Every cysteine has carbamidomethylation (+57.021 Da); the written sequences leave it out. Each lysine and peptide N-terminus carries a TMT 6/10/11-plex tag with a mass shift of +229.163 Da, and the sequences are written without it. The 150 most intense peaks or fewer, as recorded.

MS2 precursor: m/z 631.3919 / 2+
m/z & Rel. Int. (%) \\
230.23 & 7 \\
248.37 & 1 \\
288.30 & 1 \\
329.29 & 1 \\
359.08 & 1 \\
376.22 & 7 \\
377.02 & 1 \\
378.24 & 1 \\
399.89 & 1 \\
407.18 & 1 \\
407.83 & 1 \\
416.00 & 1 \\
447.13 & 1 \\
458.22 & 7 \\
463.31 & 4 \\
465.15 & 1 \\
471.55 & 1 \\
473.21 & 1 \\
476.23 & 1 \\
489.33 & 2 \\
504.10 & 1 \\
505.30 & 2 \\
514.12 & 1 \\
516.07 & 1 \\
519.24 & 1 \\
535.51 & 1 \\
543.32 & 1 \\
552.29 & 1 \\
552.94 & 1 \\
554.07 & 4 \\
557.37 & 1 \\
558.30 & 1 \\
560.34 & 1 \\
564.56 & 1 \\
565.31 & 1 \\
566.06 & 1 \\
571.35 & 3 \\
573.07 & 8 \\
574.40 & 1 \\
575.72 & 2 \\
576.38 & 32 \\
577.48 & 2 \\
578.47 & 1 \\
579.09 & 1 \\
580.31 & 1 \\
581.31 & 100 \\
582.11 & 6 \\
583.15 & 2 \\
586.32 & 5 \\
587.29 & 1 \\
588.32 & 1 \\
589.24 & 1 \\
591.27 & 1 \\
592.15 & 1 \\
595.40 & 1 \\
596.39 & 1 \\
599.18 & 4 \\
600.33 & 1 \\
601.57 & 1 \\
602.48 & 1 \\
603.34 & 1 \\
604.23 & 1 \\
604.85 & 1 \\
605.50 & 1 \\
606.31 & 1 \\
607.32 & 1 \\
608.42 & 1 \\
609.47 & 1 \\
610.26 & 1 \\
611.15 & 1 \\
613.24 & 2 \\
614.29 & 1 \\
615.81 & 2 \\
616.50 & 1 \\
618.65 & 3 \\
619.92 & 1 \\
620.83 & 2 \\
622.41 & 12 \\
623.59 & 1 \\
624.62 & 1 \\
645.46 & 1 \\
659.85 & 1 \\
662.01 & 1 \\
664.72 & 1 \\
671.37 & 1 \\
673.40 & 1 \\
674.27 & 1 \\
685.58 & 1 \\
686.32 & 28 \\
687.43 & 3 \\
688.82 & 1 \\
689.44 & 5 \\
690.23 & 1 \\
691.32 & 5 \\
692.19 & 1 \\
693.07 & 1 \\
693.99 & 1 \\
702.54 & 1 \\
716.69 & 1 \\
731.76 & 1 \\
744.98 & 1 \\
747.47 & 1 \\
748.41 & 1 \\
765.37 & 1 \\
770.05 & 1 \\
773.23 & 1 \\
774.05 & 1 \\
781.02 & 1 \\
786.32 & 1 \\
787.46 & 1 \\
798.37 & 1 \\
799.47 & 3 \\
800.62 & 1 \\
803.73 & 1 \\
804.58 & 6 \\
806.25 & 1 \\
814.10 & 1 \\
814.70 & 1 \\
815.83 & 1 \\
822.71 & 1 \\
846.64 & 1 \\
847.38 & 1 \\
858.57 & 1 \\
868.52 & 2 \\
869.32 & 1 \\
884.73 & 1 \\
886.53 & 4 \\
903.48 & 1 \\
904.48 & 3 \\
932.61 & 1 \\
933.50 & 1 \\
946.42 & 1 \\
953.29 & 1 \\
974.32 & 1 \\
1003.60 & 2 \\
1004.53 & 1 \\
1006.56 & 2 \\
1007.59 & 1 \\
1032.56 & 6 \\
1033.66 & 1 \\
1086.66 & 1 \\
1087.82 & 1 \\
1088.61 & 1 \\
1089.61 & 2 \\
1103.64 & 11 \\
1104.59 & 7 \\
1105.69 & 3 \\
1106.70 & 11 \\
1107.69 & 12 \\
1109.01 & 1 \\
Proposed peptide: EVDILSK
Match confidence: 0.95
Other candidates: none found
Share of listed intensity explained: 27%; Backbone bonds with an ion: 5 of 6; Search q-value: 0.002; Organism: Paratrimastix pyriformis; Measured neutral mass: 1260.769 Da; Residues the ladder does not order: E1-V2
Explained peaks: 376.22: y1, 463.31: y2, 576.38: y3, 689.44: y4, 804.58: y5, 458.22: b2, 686.32: b4, 799.47: b5, 622.41: parent-H2O²⁺, 577.48: y3+i, 687.43: b4+i, 800.62: b5+i

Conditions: The sample originates from Paratrimastix pyriformis. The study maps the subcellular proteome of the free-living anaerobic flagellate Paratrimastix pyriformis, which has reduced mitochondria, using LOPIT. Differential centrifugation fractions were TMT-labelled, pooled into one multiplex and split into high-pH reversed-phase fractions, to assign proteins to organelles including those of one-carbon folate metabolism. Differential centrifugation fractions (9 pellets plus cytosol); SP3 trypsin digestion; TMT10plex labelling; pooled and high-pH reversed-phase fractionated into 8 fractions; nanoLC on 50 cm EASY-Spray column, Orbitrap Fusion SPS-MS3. Sample details: material: cells; tmt channels: differential centrifugation subcellular fractions (LOPIT). Digestion was done with trypsin. Run on Orbitrap Fusion, fragmented with CID. Expect fragment mass errors of up to 0.5 m/z.